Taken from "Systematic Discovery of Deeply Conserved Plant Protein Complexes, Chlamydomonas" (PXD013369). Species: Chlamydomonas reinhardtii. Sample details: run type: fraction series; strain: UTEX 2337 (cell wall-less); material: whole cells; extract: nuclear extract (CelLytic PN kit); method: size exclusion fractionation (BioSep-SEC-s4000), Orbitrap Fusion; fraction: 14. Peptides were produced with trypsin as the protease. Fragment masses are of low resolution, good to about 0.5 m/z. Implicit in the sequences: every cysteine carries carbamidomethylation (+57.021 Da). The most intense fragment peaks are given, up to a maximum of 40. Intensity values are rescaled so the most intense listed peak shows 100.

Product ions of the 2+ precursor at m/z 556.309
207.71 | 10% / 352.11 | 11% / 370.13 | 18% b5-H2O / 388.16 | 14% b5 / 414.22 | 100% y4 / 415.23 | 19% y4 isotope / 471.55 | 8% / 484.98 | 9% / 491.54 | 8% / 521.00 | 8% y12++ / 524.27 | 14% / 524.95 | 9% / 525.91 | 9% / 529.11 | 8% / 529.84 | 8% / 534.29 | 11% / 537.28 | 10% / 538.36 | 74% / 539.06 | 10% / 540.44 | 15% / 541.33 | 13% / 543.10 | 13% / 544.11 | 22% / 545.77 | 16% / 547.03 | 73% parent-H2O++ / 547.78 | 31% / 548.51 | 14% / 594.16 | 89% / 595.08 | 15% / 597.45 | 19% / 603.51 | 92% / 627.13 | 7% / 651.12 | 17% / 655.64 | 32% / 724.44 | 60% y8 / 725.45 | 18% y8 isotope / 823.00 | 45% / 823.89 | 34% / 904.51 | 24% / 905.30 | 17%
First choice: AGASTPAAAPAVK
How sure: very likely, 90%
Competing matches: n/a
Modified residues: none | Theoretical neutral mass: 1110.6033 Da | Protein match: Uncharacterized protein (CHLRE_12g527500v5, A0A2K3D4J8) | Protein positions: 215-227 | Precursor neutral mass: 1110.603 Da | Residues the ladder does not order: G2-T5, P6-A9, P10-K13